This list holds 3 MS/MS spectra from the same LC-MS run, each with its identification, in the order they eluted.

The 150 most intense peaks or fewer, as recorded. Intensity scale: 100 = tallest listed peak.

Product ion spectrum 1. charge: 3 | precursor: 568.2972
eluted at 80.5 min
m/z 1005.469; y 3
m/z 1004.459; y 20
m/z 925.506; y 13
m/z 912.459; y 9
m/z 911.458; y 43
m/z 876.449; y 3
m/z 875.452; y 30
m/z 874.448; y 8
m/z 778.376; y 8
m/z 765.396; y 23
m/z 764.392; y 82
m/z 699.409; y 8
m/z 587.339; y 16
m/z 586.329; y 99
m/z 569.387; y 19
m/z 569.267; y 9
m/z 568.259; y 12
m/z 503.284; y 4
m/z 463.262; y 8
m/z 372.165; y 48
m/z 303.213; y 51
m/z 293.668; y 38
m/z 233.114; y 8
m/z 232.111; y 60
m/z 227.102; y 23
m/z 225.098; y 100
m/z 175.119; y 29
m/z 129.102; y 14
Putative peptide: NKDYGLSPEIPADKR
Assignment confidence: very likely
PTMs: none
Source protein: Nucleoid-associated protein PP_0973 (PP_0973, Q88P80)
Location: 266-280
Species: Pseudomonas putida
Labelled peaks: y5 = 586.33, y2 = 303.21, y5++ = 293.67, y1 = 175.12, b9 = 1004.46, y8 = 925.51, y6 = 699.41, b7 = 778.38, y8++ = 463.26, b9 iso1 = 1005.47

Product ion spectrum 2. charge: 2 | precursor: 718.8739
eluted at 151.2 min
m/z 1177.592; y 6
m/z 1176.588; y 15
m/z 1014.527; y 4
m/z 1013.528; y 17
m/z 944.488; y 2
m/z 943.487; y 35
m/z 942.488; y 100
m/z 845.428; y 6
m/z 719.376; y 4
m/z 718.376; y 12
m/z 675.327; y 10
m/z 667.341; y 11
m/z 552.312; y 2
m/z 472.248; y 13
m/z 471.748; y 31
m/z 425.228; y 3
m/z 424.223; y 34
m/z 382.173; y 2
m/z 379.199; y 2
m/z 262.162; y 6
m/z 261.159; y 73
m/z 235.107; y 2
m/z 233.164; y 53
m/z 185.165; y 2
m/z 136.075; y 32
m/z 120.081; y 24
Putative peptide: LFYAPGLGQVDEK
Assignment confidence: very likely
PTMs: none
Source protein: Coenzyme PQQ synthesis protein B (pqqB, Q88QV5)
Location: 194-206
Species: Pseudomonas putida
Labelled peaks: y9 = 942.49, b2 = 261.16, a2 = 233.16, y9 iso1 = 943.49, b3 = 424.22, immonium Y = 136.08, y9++ = 471.75, immonium F = 120.08, y10 = 1013.53, y11 = 1176.59, y9++ iso1 = 472.25, y6 = 675.33, y8 = 845.43, y11 iso1 = 1177.59, b2 iso1 = 262.16, y10 iso1 = 1014.53, b3 iso1 = 425.23, y9 iso2 = 944.49, internal-PGLGQV = 552.31, internal-FYA = 382.17, internal-YA = 235.11

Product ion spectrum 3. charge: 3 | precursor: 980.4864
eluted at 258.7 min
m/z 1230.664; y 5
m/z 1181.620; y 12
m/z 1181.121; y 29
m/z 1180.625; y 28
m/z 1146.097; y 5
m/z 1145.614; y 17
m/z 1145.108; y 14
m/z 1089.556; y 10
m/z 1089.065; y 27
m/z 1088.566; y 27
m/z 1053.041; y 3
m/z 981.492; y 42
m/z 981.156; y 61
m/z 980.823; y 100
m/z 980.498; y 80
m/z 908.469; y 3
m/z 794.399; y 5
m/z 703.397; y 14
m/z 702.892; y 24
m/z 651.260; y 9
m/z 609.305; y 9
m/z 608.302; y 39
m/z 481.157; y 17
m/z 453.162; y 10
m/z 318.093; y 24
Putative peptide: SDDYVAIAEKAEQDLRDLLSVPSNYK
Assignment confidence: very likely
PTMs: none
Source protein: Phosphoserine aminotransferase (serC, Q88M07)
Location: 44-69
Species: Pseudomonas putida
Labelled peaks: y5 = 608.30, y21++ iso1 = 1181.12, y21++ = 1180.63, y19++ = 1088.57, y19++ iso1 = 1089.07, y12++ = 702.89, b3 = 318.09, y20++ iso1 = 1145.61, b4 = 481.16, y20++ = 1145.11, y12++ iso1 = 703.40, y21++ iso2 = 1181.62, a4 = 453.16, y5 iso1 = 609.31, b6 = 651.26, y7 = 794.40, y18++ = 1053.04

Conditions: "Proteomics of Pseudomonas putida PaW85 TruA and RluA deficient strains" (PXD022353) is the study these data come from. The material is from Pseudomonas putida KT2440. Protein digestion was performed with trypsin. These spectra were measured on LTQ Orbitrap XL.